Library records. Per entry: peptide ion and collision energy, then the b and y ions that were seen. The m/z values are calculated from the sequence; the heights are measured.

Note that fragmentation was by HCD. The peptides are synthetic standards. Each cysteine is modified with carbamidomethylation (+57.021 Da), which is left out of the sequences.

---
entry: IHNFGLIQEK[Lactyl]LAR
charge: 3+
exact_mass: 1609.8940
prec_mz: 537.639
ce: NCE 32
peak_list:
- [175.119, 30, "y1"]
- [180.124, 1, "y3^2"]
- [246.156, 27, "y2"]
- [251.150, 19, "b2"]
- [280.182, 6, "y4^2"]
- [285.145, 3, "b5^2"]
- [344.703, 1, "y5^2"]
- [359.240, 32, "y3"]
- [365.193, 9, "b3"]
- [398.229, 1, "b7^2"]
- [408.732, 3, "y6^2"]
- [465.274, 1, "y7^2"]
- [512.262, 7, "b4"]
- [559.356, 36, "y4"]
- [569.283, 41, "b5"]
- [682.367, 100, "b6"]
- [683.380, 36, "b11^2"]
- [688.399, 75, "y5"]
- [795.451, 13, "b7"]
- [816.457, 79, "y6"]
- [923.510, 4, "b8"]
- [929.541, 8, "y7"]
- [1052.552, 3, "b9"]
- [1099.647, 1, "y9"]
- [1252.668, 1, "b10"]

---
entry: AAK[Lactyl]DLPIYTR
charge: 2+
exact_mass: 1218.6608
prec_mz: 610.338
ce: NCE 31
peak_list:
- [143.081, 10, "b2"]
- [175.119, 30, "y1"]
- [325.187, 10, "y5^2"]
- [343.198, 39, "b3"]
- [439.230, 20, "y3"]
- [458.225, 29, "b4"]
- [539.301, 6, "y8^2"]
- [552.314, 7, "y4"]
- [571.309, 2, "b5"]
- [649.367, 100, "y5"]
- [668.361, 3, "b6"]
- [762.451, 48, "y6"]
- [877.478, 97, "y7"]
- [1077.594, 14, "y8"]
- [1148.631, 4, "y9"]

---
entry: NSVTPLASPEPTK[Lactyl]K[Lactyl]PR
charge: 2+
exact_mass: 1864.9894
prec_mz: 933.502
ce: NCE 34
peak_list:
- [175.119, 100, "y1"]
- [202.082, 27, "b2"]
- [301.151, 39, "b3"]
- [402.198, 29, "b4"]
- [1096.600, 87, "y8"]
- [1183.632, 68, "y9"]
- [1254.669, 40, "y10"]
- [1464.806, 77, "y12"]
- [1565.853, 24, "y13"]

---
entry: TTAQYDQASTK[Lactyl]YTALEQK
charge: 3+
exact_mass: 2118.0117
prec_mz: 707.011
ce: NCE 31
peak_list:
- [138.089, 1, "y2^2"]
- [147.113, 35, "y1"]
- [203.103, 18, "b2"]
- [259.153, 4, "y4^2"]
- [275.171, 16, "y2"]
- [402.198, 8, "b4"]
- [404.214, 26, "y3"]
- [517.298, 13, "y4"]
- [526.785, 2, "y8^2"]
- [577.309, 6, "y9^2"]
- [588.335, 16, "y5"]
- [680.289, 21, "b6"]
- [689.383, 100, "y6"]
- [720.372, 2, "y12^2"]
- [766.349, 5, "b13^2"]
- [808.347, 13, "b7"]
- [852.446, 37, "y7"]
- [858.410, 1, "b15^2"]
- [879.384, 14, "b8"]
- [966.416, 1, "b9"]
- [1052.562, 10, "y8"]
- [1067.464, 2, "b10"]
- [1153.610, 7, "y9"]
- [1240.642, 3, "y10"]
- [1267.580, 1, "b11"]
- [1439.738, 2, "y12"]

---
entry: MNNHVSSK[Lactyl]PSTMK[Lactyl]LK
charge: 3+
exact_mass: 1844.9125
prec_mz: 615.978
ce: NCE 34
peak_list:
- [147.113, 10, "y1"]
- [260.197, 5, "y2"]
- [438.747, 21, "y7^2"]
- [460.313, 13, "y3"]
- [591.353, 7, "y4"]
- [692.401, 15, "y5"]
- [779.433, 23, "y6"]
- [876.486, 100, "y7"]